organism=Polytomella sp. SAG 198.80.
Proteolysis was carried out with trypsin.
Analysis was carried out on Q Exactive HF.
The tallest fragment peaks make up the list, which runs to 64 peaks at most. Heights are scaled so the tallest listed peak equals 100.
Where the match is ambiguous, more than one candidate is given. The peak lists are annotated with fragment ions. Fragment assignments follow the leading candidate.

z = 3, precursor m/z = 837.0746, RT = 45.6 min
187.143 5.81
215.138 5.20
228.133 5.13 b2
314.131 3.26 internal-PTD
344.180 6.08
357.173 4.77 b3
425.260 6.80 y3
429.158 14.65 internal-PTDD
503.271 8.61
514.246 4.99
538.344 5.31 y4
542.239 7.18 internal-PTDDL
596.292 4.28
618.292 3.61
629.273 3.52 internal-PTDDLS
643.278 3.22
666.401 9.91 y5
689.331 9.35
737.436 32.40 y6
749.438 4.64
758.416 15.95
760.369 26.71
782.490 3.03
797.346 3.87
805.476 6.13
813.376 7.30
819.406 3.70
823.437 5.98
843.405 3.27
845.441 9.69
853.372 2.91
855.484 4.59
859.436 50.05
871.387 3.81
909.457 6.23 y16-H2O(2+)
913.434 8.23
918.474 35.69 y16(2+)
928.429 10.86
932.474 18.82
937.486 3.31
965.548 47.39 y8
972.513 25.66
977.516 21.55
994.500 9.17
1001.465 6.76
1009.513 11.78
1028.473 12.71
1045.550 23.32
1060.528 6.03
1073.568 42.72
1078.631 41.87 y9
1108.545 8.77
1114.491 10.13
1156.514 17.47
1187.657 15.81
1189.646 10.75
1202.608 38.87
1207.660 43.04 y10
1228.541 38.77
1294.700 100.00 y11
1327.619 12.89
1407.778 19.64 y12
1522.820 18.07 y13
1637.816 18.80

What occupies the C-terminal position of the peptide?
R (arginine).

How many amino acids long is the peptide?
22 residues.

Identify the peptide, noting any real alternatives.
LNEADMPTDDLSELEVAQLHLR
Chance of being right: 0.99